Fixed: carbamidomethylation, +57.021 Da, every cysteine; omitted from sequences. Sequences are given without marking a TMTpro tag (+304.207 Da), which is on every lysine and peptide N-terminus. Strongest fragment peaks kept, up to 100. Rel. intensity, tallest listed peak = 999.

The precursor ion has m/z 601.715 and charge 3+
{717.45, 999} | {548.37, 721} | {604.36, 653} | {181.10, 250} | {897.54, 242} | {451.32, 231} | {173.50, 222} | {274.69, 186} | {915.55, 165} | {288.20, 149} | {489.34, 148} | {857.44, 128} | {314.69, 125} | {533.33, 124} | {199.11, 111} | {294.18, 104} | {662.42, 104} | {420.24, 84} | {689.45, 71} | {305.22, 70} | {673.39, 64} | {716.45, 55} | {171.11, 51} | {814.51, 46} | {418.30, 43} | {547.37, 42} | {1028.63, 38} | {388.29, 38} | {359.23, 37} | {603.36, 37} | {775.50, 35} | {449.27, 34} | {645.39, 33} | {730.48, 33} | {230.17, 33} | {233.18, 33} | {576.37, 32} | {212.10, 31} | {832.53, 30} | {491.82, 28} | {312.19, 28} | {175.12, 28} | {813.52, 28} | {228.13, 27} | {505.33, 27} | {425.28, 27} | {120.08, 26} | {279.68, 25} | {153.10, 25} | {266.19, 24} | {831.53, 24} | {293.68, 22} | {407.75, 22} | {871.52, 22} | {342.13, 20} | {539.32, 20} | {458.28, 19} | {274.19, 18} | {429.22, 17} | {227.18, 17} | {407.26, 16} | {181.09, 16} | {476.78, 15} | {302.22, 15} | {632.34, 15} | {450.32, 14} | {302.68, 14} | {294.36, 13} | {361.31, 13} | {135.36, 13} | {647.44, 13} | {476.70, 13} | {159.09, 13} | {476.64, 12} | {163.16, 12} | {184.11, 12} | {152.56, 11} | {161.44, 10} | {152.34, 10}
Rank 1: DLALPTLLNPK
Assignment confidence: 99%
Alternative assignments: nothing close
Mods: only the fixed ones | Molecular formula: C71[13C]14H145N15[15N]4O22 | Theoretical neutral mass: 1802.1163 Da | Matched intensity: 71% | Backbone bonds with an ion: 10 of 10 | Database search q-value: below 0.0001
Peak identities: int(PT-CO) = 171.11 | int(PT-H2O) = 181.10 | int(NP-CO) = 184.11 | int(PT) = 199.11 | int(NP) = 212.10 | int(LL) = 227.18 | int(LN) = 228.13 | y2²⁺ = 274.69 | int(LPT-H2O) = 294.18 | whole tag = 305.22 | int(LPT) = 312.19 | b1 = 420.24 | int(LPTL) = 425.28 | y1 = 451.32 | a2 = 505.33 | b2 = 533.33 | int(PTLLN) = 539.32 | y2 = 548.37 | a3 = 576.37 | b3 = 604.36 | y3-NH3 = 645.39 | y3 = 662.42 | a4 = 689.45 | b4 = 717.45 | y4 = 775.50 | b5 = 814.51 | b6-H2O = 897.54 | b6 = 915.55 | b7 = 1028.63

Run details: The sample analysed here came from Mus musculus. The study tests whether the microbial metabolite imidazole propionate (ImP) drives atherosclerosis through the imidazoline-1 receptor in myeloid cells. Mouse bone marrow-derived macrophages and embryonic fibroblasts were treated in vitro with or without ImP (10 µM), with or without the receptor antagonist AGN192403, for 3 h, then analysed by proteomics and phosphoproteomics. Protease for the digest: trypsin. Recorded with HCD fragmentation (instrument: Orbitrap Fusion).